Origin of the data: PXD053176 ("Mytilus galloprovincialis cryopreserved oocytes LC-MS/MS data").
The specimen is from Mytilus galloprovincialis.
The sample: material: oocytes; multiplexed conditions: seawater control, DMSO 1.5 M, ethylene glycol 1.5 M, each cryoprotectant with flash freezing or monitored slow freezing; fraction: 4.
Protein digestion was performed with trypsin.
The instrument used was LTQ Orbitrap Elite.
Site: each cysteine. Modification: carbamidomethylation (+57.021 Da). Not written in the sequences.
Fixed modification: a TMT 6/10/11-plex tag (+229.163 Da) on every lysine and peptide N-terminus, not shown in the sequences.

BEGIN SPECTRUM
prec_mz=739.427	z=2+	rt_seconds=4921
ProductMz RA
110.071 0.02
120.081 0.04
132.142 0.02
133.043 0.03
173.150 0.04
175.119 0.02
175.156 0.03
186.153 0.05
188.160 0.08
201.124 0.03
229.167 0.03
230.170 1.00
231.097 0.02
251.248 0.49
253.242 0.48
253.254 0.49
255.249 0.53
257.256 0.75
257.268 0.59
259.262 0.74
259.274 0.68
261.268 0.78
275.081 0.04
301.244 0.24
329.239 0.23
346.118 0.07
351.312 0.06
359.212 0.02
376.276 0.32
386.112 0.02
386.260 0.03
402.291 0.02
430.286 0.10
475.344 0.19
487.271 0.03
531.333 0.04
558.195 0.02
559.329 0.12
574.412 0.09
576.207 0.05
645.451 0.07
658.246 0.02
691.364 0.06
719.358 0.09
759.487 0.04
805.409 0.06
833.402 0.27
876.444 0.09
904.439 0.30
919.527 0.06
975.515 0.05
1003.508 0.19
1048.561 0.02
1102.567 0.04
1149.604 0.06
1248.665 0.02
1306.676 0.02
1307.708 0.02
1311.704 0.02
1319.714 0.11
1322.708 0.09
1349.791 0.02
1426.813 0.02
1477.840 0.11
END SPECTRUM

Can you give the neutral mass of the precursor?
1476.839 Da, obtained as 2 × (m/z − 1.00728).

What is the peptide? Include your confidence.
VTECNAVVK
Confidence in the match: 99%
Other possibilities: none

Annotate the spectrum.
tag ion 230.170
y1 376.276
b6 904.439
b5 833.402
a1 301.244
b1 329.239
b7 1003.508
y2 475.344
b3 559.329
precursor 1477.840
b2 430.286
b4 719.358
a6 876.444
y3 574.412
y4 645.451
internal-CNA 346.118
y6 919.527
a4 691.364
y8 1149.604
a5 805.409
a7 975.515
b8 1102.567
y5 759.487
a3 531.333
C(cam) immonium 133.043
y7 1048.561
a2 402.291

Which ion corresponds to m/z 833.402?
At m/z 833.402 the ion is b5, which denotes the first 5 residues (VTECN), charge 1+.

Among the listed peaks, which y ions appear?
y1, y2, y3, y4, y5, y6, y7 and y8.